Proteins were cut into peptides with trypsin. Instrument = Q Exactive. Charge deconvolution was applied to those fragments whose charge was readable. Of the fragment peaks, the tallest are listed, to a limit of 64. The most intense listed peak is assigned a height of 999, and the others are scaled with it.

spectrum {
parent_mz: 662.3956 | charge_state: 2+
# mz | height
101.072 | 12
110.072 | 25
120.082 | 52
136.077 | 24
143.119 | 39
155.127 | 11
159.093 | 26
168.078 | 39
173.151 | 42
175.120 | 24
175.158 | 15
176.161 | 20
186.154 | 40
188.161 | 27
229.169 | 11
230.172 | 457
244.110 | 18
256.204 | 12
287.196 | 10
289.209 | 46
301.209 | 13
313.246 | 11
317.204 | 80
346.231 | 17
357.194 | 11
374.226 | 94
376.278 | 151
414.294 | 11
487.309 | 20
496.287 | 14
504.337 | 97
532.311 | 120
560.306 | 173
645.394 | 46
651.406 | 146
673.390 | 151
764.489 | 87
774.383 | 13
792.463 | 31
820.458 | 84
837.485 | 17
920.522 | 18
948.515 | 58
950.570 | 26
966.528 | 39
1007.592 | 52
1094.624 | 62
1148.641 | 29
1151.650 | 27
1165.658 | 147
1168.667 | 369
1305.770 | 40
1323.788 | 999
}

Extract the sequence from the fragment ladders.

At charge 2+, a precursor m/z of 662.3956 gives a neutral mass of 1322.777 Da.

y fragments, read from the C-terminus, starting with one water and one proton (19.018):
y1 376.278: +357.260 = K(+229.16)
y2 504.337: +128.059 = Q
y3 651.406: +147.069 = F
y4 764.489: +113.083 = L/I
y5 950.570: +186.081 = W
y6 1007.592: +57.022 = G
Subtracting the last y ion from MH+: 316.19 = S with the terminal +229.16

b series, N-terminal end first, starting from the mass of a proton (1.007):
b1 317.204: +316.197 = S with the terminal +229.16
b2 374.226: +57.022 = G
b3 560.306: +186.080 = W
b4 673.390: +113.084 = L/I
b5 820.458: +147.068 = F
b6 948.515: +128.057 = Q
Subtract the last b ion from the whole peptide (MH+, less water): 357.26 = K(+229.16)

The assignment is (tmt)-SGWLFQK(tmt), and calculation gives its mass as 1322.775 Da. The steps do not tell L from I, so the letters chosen there are not shown by the ladders.

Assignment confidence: confident
Assignments:
imm(Q) 101.072
imm(F) 120.082
imm(W) 159.093
intact tag 230.172
a1 289.209
b1 317.204
a2 346.231
int GWL 357.194
b2 374.226
y1 376.278
y2-NH3 487.309
y2 504.337
a3 532.311
b3 560.306
a4 645.394
y3 651.406
b4 673.390
y4 764.489
a5 792.463
b5 820.458
a6 920.522
b6 948.515
y5 950.570
y6 1007.592
precursor 1323.788